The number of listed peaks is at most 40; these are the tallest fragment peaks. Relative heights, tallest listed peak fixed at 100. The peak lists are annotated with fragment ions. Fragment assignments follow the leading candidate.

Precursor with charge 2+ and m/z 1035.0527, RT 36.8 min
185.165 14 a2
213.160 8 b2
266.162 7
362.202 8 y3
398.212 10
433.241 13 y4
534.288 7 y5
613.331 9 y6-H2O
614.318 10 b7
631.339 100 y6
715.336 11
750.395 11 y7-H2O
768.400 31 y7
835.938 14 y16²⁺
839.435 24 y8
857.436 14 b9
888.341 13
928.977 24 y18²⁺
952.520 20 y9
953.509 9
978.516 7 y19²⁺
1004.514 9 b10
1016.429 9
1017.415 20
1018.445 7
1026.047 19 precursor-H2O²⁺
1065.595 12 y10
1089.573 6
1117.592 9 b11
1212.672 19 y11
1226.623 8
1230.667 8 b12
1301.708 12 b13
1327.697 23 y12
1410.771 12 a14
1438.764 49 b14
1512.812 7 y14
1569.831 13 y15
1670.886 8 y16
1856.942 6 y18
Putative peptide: IVGETGGKDFILAHPTANTK
Assignment confidence: 0.99
Modified residues: none
Molecular formula: C92H149N25O29
Matched intensity: 84%
Bond coverage: 16 of 19
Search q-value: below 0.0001
Residues the ladder does not order: G3-E4, N18-K20

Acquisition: Origin (species): Maribacter sp. MAR_2009_72. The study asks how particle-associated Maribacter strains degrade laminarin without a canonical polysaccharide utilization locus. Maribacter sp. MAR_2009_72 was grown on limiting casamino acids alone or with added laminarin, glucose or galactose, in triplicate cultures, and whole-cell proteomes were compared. Conditions of this sample: strain: MAR_2009_72 (DSM 29384); material: cells; medium: HaHa_100V with 0.3 g/L casamino acids; treatment: galactose; dose: 2 g/L; time: harvest at OD600 0.25. Proteins were subjected to digestion with trypsin. Which instrument and fragmentation? Q Exactive HF and HCD.